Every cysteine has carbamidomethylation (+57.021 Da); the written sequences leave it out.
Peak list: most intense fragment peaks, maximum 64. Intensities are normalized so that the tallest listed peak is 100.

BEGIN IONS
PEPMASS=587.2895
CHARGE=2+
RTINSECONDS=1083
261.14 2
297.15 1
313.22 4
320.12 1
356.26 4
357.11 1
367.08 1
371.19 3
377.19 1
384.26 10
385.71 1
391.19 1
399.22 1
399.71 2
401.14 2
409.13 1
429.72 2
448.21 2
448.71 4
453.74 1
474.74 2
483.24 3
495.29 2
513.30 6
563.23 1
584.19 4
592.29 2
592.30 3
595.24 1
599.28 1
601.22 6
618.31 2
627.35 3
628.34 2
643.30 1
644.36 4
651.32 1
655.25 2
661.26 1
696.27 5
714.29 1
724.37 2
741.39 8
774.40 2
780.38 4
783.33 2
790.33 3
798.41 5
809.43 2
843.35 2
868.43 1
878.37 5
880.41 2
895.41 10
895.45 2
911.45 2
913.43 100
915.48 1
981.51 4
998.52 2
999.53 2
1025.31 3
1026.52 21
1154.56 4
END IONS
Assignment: KALAENNGDIE 99%
Modifications: none
Backbone bonds with an ion: 8 of 10
Protein's organism: Caulobacter vibrioides
Observed mass: 1172.564 Da
Termini: one end was not made by the enzyme
Residues whose order the peaks leave open: K1-L3
Fragment annotation: 913.43 = b9+; 1026.52 = b10+; 384.26 = b4+; 741.39 = b7+; 513.30 = b5+; 798.41 = b8+; 448.71 = b9-NH3++; 313.22 = b3+; 627.35 = b6+; 790.33 = y7+; 371.19 = b7++; 401.14 = NNGD internal; 724.37 = b7-NH3+; 261.14 = y2+; 495.29 = b5-H2O+; 998.52 = a10+; 399.71 = b8++; 448.21 = b9-H2O++; 843.35 = y8-H2O+; 391.19 = b8-NH3++

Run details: organism=Caulobacter vibrioides NA1000. Sample details: strain: NA1000; medium: PYE. Proteins were proteolysed with trypsin. Tandem mass spectra were obtained on timsTOF Pro.